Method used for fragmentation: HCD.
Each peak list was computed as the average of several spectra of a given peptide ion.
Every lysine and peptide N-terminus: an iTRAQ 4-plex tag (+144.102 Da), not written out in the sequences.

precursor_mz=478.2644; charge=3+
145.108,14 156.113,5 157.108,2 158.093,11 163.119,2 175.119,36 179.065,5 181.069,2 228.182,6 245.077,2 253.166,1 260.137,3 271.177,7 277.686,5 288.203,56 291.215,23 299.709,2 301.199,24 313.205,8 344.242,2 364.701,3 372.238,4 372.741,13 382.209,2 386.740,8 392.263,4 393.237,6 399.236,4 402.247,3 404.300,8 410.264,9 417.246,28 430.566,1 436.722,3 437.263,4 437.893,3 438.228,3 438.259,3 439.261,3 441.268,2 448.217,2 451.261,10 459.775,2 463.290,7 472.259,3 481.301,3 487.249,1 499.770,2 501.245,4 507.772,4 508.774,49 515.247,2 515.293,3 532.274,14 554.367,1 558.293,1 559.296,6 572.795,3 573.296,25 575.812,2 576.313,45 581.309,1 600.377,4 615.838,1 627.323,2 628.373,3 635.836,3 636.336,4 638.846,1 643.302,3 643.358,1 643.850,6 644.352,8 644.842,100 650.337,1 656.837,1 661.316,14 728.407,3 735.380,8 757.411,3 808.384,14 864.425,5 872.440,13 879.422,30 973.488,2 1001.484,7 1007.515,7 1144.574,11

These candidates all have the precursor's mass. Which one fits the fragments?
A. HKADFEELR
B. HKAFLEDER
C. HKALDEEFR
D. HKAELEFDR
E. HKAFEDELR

E fits best.

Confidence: 99%
Assignments: 175.119 [y1]; 288.203 [y2]; 417.246 [y3]; 532.274 [y4]; 661.316 [y5]; 808.384 [y6]; 879.422 [y7]; 576.313 [y8^2+]; 554.367 [b2]; 277.686 [b2^2+]; 313.205 [b3^2+]; 386.740 [b4^2+]; 451.261 [b5^2+]; 508.774 [b6^2+]; 573.296 [b7^2+]; 157.108 [y1-18]; 158.093 [y1-17]; 271.177 [y2-17]; 399.236 [y3-18]; 515.247 [y4-17]; 643.302 [y5-18]; 499.770 [b6-18^2+]; 472.259 [parent-18^3+]; 245.077 [internal ED]; 344.242 [internal KA]; 145.108 [intact tag]